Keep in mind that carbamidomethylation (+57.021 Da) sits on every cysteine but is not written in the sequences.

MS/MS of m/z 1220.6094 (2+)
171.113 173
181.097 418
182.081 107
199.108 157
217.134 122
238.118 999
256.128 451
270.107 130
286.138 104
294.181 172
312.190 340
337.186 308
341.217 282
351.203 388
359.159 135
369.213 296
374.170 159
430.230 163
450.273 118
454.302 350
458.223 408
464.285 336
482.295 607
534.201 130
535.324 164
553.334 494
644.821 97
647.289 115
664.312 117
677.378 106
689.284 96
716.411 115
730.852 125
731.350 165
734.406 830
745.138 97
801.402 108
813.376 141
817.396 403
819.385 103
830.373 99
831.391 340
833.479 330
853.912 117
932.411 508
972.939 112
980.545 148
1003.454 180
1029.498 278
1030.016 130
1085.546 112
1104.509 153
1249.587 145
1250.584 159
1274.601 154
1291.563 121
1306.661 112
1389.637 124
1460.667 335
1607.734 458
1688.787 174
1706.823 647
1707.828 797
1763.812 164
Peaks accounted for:
- 182.081: y1 +Y
- 677.378: y6
- 734.406: y7 +G
- 833.479: y8 +V
- 980.545: y9 +F
- 171.113: b2 +AV
- 458.223: b5 +EGT
- 831.391: b8 +PFE
- 1104.509: b10 +CL
- 1274.601: b11 +K[+42.0106]
- 1389.637: b12 +D
- 1460.667: b13 +A
- 730.852: b13²⁺
- 1607.734: b14 +F
- 1706.823: b15 +V
- 853.912: b15²⁺
- 1763.812: b16 +G
- 716.411: y7-H2O
- 813.376: b8-H2O
- 1688.787: b15-H2O
- 972.939: b18-NH3²⁺
- 1029.498: b19-NH3²⁺
- 1085.546: b20-H2O²⁺
- 430.230: a5
- 238.118: int GTP-H2O
- 256.128: int GTP
- 286.138: int VEG
- 294.181: int PTL-H2O
- 312.190: int PTL
- 369.213: int GPTL
- 374.170: int PFE
- 534.201: int PFEC
- 647.289: int PFECL
- 817.396: int PFECLK[+42.0106]
- 731.350: b13²⁺+i
- 1707.828: b15+i
Peptide: AVEGTPFECLK[+42.0106]DAFVGPTLIAY
Confidence: high
Elemental formula: C113H170N24O34S
Calculated monoisotopic mass: 2439.2032 Da
Precursor error: +0.4 ppm
Bonds covered: 11 of 21
Peptide ends: one end was not made by the enzyme
Order taken from the database: A1-V2, E3-T5, P6-E8, C9-L10, P17-A21

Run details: Recorded for this sample: method: data-dependent acquisition. The sample was digested using trypsin. The spectra were recorded with HCD fragmentation.